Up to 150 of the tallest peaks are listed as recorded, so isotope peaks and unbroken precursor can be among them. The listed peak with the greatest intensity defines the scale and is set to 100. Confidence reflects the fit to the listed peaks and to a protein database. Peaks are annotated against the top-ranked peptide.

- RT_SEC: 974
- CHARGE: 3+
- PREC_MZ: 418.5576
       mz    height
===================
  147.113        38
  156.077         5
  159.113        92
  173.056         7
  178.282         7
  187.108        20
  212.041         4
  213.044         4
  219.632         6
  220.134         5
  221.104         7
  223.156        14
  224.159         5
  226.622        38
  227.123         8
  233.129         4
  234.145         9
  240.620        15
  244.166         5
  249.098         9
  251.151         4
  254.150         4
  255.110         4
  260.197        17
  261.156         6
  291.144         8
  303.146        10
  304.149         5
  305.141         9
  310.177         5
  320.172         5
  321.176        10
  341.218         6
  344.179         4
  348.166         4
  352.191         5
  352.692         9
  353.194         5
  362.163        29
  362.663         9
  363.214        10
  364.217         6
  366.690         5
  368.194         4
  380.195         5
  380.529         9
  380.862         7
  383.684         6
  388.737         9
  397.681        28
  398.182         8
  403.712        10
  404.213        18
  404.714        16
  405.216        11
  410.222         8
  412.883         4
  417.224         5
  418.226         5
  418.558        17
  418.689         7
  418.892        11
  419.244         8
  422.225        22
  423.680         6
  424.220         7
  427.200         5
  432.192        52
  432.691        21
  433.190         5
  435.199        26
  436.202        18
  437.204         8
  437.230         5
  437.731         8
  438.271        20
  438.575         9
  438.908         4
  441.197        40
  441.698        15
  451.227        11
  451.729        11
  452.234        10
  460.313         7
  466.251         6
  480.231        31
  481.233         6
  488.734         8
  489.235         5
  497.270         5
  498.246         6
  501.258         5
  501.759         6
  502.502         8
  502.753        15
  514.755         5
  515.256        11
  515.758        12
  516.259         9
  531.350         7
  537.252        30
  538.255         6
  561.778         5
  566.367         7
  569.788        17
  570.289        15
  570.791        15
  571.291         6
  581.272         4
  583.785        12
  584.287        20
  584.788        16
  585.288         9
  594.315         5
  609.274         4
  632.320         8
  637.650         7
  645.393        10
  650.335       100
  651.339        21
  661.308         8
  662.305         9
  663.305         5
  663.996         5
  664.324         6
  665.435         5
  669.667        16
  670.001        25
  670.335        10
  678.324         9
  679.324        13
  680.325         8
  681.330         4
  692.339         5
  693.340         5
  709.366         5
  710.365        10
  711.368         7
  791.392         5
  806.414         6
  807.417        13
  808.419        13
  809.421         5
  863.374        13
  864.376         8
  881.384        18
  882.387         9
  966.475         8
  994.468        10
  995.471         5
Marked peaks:
* 147.113 = y1
* 240.620 = b4++
* 260.197 = y2
* 305.141 = b5++
* 362.163 = b6++
* 362.663 = b6++ isotope
* 397.681 = b7++
* 398.182 = b7++ isotope
* 412.883 = prec-NH3+++
* 418.558 = prec+++
* 418.892 = prec+++ isotope
* 432.192 = b8-H2O++
* 432.691 = b8-H2O++ isotope
* 433.190 = b8-H2O++ 2nd isotope
* 441.197 = b8++
* 441.698 = b8++ isotope
* 452.234 = a4
* 460.313 = y4
* 480.231 = b4
* 481.233 = b4 isotope
* 488.734 = b9-H2O++
* 489.235 = b9-H2O++ isotope
* 531.350 = y5
* 609.274 = b5
* 645.393 = y6
* 863.374 = b8-H2O
* 864.376 = b8-H2O isotope
* 881.384 = b8
* 882.387 = b8 isotope
* 966.475 = a9
* 994.468 = b9
* 995.471 = b9 isotope
Assignment: GREHENASILK 0.99
Calculated monoisotopic mass: 1252.6524 Da
Precursor mass error: -1.1 ppm
Bonds covered: 7 of 10
Precursor neutral mass: 1252.651 Da
Order not shown by the fragments: G1-H4

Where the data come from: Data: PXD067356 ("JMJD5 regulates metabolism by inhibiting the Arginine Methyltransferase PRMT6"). Species listed for the study: Homo sapiens and Mus musculus. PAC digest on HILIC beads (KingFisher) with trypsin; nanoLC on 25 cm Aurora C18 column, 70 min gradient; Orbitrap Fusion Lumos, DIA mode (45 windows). Conditions of this sample: genotype: JMJD5 wild type. The peptides come from proteins digested with trypsin. The mass spectrometer used was Orbitrap Fusion Lumos, with HCD as the fragmentation method.